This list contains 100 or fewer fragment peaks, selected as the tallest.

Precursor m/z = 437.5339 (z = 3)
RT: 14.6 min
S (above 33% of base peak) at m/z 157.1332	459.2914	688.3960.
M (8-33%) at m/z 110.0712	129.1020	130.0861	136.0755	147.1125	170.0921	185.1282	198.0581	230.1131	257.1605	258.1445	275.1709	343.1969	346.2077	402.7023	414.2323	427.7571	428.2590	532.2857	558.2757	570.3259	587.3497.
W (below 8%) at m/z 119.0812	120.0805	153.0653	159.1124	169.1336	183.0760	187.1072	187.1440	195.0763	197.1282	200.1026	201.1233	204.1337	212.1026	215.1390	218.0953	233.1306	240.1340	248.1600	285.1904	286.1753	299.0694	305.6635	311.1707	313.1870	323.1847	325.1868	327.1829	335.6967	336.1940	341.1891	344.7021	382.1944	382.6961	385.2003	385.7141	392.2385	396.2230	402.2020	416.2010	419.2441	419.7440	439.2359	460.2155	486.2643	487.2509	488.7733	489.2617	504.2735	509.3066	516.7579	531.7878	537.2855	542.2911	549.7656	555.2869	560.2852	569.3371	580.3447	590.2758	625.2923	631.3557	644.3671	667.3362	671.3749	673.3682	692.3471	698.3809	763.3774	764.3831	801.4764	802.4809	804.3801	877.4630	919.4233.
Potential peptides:
1) MM(+15.99)LDHYQQTK - more likely than not
2) M(+15.99)MLDHYQQTK - less likely
The doubt is over which residue is modified.
Peak assignments for the leading candidate: 110.0712 is immonium H; 129.1020 is y1-H2O; 130.0861 is y1-NH3; 136.0755 is immonium Y; 147.1125 is y1; 248.1600 is y2; 402.7023 is y6 2+; 416.2010 is parent-CH4SO 3+; 460.2155 is y7 2+; 486.2643 is y4-H2O; 487.2509 is y4-NH3; 504.2735 is y4; 516.7579 is y8 2+; 558.2757 is y9-CH4SO 2+; 590.2758 is y9 2+; 667.3362 is y5; 919.4233 is y7
Likely co-fragmented peptide: ALTQIAQK (2+), giving 185.1282 is b2; 275.1709 is y2; 286.1753 is b3; 346.2077 is y3; 414.2323 is b4; 459.2914 is y4; 587.3497 is y5; 688.3960 is y6; 801.4764 is y7

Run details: The digestion used trypsin. Fragmentation: HCD; instrument: LTQ Orbitrap.